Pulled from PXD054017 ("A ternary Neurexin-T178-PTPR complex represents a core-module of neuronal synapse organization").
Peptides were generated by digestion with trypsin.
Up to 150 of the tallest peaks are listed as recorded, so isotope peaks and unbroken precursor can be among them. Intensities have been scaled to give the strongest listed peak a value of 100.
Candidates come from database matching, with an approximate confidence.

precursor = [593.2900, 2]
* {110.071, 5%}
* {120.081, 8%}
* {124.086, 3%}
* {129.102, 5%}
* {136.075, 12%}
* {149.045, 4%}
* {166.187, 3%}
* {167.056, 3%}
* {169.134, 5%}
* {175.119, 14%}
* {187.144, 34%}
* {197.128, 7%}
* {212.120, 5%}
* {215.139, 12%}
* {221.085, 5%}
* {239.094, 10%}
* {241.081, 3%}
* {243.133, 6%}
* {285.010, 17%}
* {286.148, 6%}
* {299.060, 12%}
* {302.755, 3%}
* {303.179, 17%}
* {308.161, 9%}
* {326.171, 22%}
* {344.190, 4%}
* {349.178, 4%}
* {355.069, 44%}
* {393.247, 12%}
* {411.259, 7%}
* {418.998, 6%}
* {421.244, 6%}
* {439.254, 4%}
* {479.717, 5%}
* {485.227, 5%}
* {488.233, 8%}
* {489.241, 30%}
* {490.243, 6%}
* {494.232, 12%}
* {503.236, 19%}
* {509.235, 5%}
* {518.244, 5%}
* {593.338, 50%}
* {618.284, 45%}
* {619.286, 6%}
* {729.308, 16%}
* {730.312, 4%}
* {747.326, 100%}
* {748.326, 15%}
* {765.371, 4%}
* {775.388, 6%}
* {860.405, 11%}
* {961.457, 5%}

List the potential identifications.
[-17.0265]-QITIEEGEQR (prob. 99%)

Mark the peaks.
747.326 = y6; 618.284 = y5; 187.144 = internal IT-CO; 489.241 = y4; 326.171 = b3; 303.179 = y2; 729.308 = y6-H2O; 748.326 = y6 iso1; 175.119 = y1; 215.139 = internal IT; 860.405 = y7; 308.161 = b3-H2O; 197.128 = a2; 411.259 = a4; 421.244 = b4-H2O; 243.133 = internal IE; 286.148 = y2-NH3; 619.286 = y5 iso1; 490.243 = y4 iso1; 961.457 = y8; 439.254 = b4; 730.312 = y6-H2O iso1

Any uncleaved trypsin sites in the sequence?
It has none.